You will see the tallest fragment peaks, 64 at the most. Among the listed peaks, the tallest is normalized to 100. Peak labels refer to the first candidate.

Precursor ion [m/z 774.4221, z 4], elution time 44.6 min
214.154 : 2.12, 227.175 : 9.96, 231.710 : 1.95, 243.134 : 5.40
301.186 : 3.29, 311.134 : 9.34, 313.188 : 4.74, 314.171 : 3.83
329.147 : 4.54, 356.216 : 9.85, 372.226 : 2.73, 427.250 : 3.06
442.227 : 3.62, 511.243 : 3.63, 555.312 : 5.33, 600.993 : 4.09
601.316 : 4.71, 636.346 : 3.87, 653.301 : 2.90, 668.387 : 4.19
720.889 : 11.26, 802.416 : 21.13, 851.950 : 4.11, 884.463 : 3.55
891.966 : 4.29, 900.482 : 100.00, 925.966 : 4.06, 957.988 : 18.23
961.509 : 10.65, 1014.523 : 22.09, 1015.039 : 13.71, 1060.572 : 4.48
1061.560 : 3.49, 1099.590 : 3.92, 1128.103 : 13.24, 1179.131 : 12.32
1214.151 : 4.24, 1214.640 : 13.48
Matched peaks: y5 636.346, y8 961.509, y9 1060.572, y12(2+) 720.889, y13(2+) 802.416, y14(2+) 851.950, y15(2+) 900.482, y16(2+) 957.988, y17(2+) 1014.523, y19(2+) 1099.590, y20(2+) 1128.103, y22(2+) 1214.151, b2 227.175, b3 356.216, b4 427.250, b5 555.312, b6 668.387, y15-NH3(2+) 891.966, int(LE) 243.134, int(EAQ-H2O) 311.134, int(AQI) 313.188, int(LEA) 314.171, int(EAQ) 329.147, int(LEAQ) 442.227
Putative peptide: LLEAQIATGGIIDPVYSHRVPVEVAYQR
Match probability: 0.99
Could also be: -
Modifications: none
Elemental formula: C140H224N38O41
Calculated mass: 3093.6611 Da
Error: -0.6 ppm
Share of listed intensity explained: 79%
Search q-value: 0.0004
Precursor neutral mass: 3093.659 Da
Order taken from the database: A7-T8, G10-I11, S17-R19, P21-E23, V24-R28

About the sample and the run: The sample was taken from Salmo salar. Experimental condition: material: skin mucus; time: 7 weeks of feeding. Proteolysis: trypsin. Instrument used: Q Exactive. Fragmentation used: HCD.